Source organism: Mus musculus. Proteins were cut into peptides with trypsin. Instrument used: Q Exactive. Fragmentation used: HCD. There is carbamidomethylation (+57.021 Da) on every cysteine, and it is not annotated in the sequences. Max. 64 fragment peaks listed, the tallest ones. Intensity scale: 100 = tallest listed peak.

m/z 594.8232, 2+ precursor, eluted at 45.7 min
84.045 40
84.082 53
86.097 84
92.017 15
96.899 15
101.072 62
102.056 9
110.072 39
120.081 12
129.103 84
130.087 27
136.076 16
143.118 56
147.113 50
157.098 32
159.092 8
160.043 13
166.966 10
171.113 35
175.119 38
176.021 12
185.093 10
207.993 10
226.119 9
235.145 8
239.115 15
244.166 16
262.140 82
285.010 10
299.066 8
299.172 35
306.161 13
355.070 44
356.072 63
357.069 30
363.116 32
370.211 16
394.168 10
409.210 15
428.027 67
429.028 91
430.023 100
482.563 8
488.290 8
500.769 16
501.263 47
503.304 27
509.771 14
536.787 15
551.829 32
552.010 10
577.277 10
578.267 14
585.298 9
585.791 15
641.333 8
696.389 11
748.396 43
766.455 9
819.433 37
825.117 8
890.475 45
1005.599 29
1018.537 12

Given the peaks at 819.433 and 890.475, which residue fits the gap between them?
Observed 71.042, residue mass 71.037, matched to alanine (A).

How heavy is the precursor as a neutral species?
The expression (m/z − 1.00728) × 2 evaluates to 1187.632 Da.

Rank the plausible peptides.
1. GLQAAGWKTEK, 0.99

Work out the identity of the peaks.
147.113: y1, 748.396: y6, 819.433: y7, 890.475: y8, 1018.537: y9, 509.771: y9^2+, 171.113: b2, 299.172: b3, 370.211: b4, 129.103: y1-18, 130.087: y1-17, 500.769: y9-18^2+, 501.263: y9-17^2+, 143.118: a2, 84.045: imm. E-18, 84.082: imm. K-17, 86.097: imm. L/I, 101.072: imm. Q, 102.056: imm. E, 159.092: imm. W

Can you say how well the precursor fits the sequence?
Calculation gives m/z 594.8222, hence an error of +1.7 ppm.

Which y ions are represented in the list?
y1, y6, y7, y8 and y9.

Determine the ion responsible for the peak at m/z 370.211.
mz=370.211; ion=b4; description=the first 4 residues (GLQA), charge 1+

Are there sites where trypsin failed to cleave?
1 altogether: after K8.